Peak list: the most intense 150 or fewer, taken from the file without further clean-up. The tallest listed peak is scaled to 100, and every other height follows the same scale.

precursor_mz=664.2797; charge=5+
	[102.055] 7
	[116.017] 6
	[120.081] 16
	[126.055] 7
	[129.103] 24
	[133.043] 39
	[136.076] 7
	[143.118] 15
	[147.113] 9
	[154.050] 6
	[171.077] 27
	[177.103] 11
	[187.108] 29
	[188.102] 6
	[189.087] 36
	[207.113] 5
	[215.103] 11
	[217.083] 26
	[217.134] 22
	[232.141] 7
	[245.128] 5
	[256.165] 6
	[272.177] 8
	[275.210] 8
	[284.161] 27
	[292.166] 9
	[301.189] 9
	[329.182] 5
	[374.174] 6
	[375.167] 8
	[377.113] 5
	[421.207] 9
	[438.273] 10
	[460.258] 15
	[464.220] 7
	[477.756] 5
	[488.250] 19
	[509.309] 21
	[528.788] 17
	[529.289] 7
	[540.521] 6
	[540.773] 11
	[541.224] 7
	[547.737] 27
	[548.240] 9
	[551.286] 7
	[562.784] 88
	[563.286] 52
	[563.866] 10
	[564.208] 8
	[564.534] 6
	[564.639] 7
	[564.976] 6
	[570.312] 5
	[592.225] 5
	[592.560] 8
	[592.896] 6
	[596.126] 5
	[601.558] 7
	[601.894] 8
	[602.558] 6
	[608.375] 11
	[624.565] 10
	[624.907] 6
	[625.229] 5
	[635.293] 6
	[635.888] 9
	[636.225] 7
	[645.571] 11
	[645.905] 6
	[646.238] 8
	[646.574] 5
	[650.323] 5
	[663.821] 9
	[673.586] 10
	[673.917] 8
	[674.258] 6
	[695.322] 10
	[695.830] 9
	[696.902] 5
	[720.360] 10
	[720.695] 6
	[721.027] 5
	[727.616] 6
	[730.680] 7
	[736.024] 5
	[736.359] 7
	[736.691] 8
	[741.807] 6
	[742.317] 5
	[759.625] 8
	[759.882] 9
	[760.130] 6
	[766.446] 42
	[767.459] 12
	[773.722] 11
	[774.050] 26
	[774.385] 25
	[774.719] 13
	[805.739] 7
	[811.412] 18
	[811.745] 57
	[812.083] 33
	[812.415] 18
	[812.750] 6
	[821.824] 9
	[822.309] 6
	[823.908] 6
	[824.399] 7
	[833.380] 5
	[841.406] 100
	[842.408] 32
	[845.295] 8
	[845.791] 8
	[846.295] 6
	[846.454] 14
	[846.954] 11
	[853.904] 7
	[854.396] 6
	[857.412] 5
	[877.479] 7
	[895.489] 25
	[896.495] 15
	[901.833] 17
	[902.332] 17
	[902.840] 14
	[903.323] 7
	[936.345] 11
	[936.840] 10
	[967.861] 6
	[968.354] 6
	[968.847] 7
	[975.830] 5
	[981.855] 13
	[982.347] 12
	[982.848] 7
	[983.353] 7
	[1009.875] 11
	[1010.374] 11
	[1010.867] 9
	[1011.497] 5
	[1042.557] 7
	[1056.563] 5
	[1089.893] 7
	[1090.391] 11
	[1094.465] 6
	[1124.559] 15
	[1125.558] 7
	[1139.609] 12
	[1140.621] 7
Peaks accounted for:
- y7, 766.446
- immonium C(cam), 133.043
- a2, 189.087
- b2, 217.083
- y8, 895.489
- y1-H2O, 129.103
- y4, 509.309
- immonium F, 120.081
- y8 13C, 896.495
- y10, 1139.609
- b18++ 13C, 1090.391
- b17++, 1009.875
- b17++ 13C, 1010.374
- y5, 608.375
- y3, 438.273
- b17+++, 673.586
- y1, 147.113
- b16+++, 635.888
- b17++ 13C2, 1010.867
- y2, 275.210
- b17+++ 13C, 673.917
- y10 13C, 1140.621
- y8-H2O, 877.479
- b18++, 1089.893
- b16+++ 13C, 636.225
- immonium Y, 136.076
- immonium E, 102.055
- y9, 1042.557
- PFE internal, 374.174
- y10++, 570.312
- b3, 377.113
- y11++, 650.323
- C(cam)C(cam)C(cam)D internal, 596.126
- GTVA internal, 329.182
ID: SEC(cam)C(cam)C(cam)DGGRGWGPHC(cam)EIC(cam)PFEGTVAYKK
How sure: 90%
Modifications: carbamidomethylation on C3, carbamidomethylation on C4, carbamidomethylation on C5, carbamidomethylation on C15 and carbamidomethylation on C18
Molecular formula: C138H205N41O45S5
Monoisotopic mass: 3316.3617 Da
Error: +0.1 ppm
Intensity explained: 24%
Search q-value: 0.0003
From protein: Fibrillin-1 (Fbn1, Q61554)
Species: Mus musculus
Precursor neutral mass: 3316.362 Da
Order not fixed by the main ion series: S1-E2, C4-E16, G22-T23

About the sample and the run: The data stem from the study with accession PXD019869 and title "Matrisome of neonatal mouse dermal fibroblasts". In terms of species, the sample is from Mus musculus. Sample details: material: extracellular matrix deposited by neonatal dermal fibroblasts; genotype: wild type; extract: decellularized matrix, urea solubilized, deglycosylated, Lys-C/trypsin digest. Proteins were proteolysed with trypsin. Run on LTQ Orbitrap Velos.